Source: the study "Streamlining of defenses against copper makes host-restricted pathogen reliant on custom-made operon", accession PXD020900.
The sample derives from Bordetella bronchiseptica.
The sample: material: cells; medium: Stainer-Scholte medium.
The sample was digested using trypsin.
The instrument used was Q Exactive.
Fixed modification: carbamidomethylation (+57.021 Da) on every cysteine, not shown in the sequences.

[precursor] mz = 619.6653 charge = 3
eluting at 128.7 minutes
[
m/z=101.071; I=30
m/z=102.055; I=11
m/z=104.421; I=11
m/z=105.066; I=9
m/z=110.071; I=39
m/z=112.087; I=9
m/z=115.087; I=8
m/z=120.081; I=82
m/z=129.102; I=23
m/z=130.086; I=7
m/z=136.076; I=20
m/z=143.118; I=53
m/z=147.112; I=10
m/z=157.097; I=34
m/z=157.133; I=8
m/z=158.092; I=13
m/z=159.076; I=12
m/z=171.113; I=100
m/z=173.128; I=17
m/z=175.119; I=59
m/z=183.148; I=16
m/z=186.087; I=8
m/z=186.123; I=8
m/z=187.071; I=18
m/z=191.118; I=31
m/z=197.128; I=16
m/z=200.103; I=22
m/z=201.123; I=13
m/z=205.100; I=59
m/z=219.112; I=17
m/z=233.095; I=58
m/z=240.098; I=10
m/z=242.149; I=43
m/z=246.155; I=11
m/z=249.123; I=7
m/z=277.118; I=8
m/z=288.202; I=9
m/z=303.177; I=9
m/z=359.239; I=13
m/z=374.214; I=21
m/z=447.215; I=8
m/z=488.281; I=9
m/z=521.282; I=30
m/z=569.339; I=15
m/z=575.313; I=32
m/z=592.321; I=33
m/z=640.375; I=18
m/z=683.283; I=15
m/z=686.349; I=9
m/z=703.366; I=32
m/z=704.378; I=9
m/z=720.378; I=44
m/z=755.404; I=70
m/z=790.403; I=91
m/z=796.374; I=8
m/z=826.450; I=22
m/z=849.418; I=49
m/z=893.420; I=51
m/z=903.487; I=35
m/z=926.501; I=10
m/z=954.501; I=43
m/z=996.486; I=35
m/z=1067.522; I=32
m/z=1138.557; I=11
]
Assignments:
mz,ion
175.119,y1
246.155,y2
359.239,y3
488.281,y4
575.313,y5
703.366,y6
790.403,y7
903.487,y8
569.339,b5
640.375,b6
755.404,b7
954.501,b9
158.092,y1-NH3
686.349,y6-NH3
926.501,a9
101.071,Q immonium
102.055,E immonium
112.087,R-NH3 immonium
Interpretation: LRDALADAQISQSELAR
Estimated confidence: firm
Precursor mass error: -0.6 ppm
Matched intensity: 31%
Bonds covered: 11 of 16
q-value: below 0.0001
Protein's organism: Bordetella bronchiseptica
Probable co-eluting peptide: VAAFEQAFAQR/2 at m/z 619.32, with b2 171.113, b3 242.149, y2 303.177, y3 374.214, y4 521.282, y5 592.321, y6 720.378, y7 849.418, y8 996.486, y9 1067.522, y10 1138.557